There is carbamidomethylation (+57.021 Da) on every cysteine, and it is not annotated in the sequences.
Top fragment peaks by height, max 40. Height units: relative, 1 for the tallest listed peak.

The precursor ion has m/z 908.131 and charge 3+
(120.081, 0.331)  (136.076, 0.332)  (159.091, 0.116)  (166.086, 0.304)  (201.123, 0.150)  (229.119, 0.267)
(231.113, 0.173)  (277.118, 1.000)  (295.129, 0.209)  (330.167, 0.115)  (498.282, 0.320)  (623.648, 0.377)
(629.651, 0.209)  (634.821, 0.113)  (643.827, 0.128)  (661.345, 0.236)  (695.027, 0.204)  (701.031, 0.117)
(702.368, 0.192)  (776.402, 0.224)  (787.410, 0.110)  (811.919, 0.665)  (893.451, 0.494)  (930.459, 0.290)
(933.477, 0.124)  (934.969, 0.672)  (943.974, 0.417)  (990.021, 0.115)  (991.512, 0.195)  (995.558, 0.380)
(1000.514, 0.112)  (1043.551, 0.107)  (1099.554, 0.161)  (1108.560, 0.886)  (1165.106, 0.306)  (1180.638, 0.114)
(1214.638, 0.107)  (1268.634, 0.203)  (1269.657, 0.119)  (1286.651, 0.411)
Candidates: {"VGAVTHHPVGETTPPAAYTITDLVEF": 0.90}
Modifications: none | Formula: C124H188N30O39 | Bonds covered: 11 of 25 | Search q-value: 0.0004 | Neutral mass: 2721.371 Da | Peptide ends: one end was not made by the enzyme | Order taken from the database: V1-H7, P8-T13, P14-A16, T21-D22
Peak labels:
| m/z | ion |
|---|---|
| 166.086 | y1 |
| 295.129 | y2 |
| 702.368 | b7 |
| 1286.651 | b13 |
| 643.827 | b13(2+) |
| 776.402 | b16(2+) |
| 811.919 | b17(2+) |
| 893.451 | b18(2+) |
| 943.974 | b19(2+) |
| 1000.514 | b20(2+) |
| 1108.560 | b22(2+) |
| 1165.106 | b23(2+) |
| 1214.638 | b24(2+) |
| 277.118 | y2-H2O |
| 1268.634 | b13-H2O |
| 634.821 | b13-H2O(2+) |
| 934.969 | b19-H2O(2+) |
| 991.512 | b20-H2O(2+) |
| 1099.554 | b22-H2O(2+) |
| 201.123 | int VT |
| 229.119 | int DL |
| 330.167 | int ITD |
| 120.081 | imm. F |
| 136.076 | imm. Y |

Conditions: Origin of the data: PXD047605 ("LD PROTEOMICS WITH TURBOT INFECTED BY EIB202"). Sample origin: Scophthalmus maximus. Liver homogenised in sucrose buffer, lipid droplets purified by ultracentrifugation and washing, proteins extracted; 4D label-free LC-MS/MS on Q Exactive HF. Protein digestion was performed with trypsin. Measured on Q Exactive HF (HCD).